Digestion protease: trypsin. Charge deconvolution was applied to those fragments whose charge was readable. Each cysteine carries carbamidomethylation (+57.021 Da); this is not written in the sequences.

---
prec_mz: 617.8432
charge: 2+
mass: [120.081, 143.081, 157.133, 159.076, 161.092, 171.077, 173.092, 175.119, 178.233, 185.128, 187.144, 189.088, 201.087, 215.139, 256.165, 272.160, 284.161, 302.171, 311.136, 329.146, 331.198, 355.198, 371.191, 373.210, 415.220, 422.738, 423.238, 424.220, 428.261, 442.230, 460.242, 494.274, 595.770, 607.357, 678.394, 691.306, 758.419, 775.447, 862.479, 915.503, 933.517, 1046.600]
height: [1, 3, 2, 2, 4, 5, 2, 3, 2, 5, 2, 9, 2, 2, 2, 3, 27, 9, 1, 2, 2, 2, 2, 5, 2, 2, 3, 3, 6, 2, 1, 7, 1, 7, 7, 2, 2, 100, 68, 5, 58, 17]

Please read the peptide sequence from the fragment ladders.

Neutral precursor mass: 1233.672 Da, from m/z 617.8432 at charge 2+.

In the y series, reading runs from the C-terminus and begins at water plus a proton (19.018):
y1 175.119: +156.101 = R
y3 423.238: +248.119 = a gap that fits F + T (order open)
y4 494.274: +71.036 = A
y5 607.357: +113.083 = L/I
y6 678.394: +71.037 = A
y7 775.447: +97.053 = P
y8 862.479: +87.032 = S
y9 933.517: +71.038 = A
y10 1046.600: +113.083 = L/I
Delta mass, final y ion to intact peptide (MH+): 188.08 = a gap that fits G + M, or S + T (order open)

The b-ion series, read from the N-terminus, with a start of 1.007 (one proton):
b2 189.088: +188.081 = a gap that fits G + M, or S + T (order open)
b3 302.171: +113.083 = L/I
b4 373.210: +71.039 = A
b5 460.242: +87.032 = S

These steps get as far as <188.081>LASPALA<248.119>R, leaving the gaps open. L = Leu or Ile.

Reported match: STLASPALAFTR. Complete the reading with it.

- ST: calculated 188.080, observed 188.081
- FT: calculated 248.116, observed 248.119
Its calculated mass is 1233.672 Da, and the precursor gives 1233.672.

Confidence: 99%
Matched peaks:
immonium F	120.08
int(LA-CO)	157.13
int(AS)	159.08
a_2	161.09
b_2-H2O	171.08
y_1	175.12
int(LA)	185.13
int(TL-CO)	187.14
b_2	189.09
int(TL)	215.14
int(ALA)	256.17
int(LAS)	272.16
b_3-H2O	284.16
b_3	302.17
b_4-H2O	355.20
b_4	373.21
y_8-H2O++	422.74
y_3	423.24
b_5-H2O	442.23
b_5	460.24
y_4	494.27
y_5	607.36
y_6	678.39
y_7-NH3	758.42
y_7	775.45
y_8	862.48
y_9-H2O	915.50
y_9	933.52
y_10	1046.60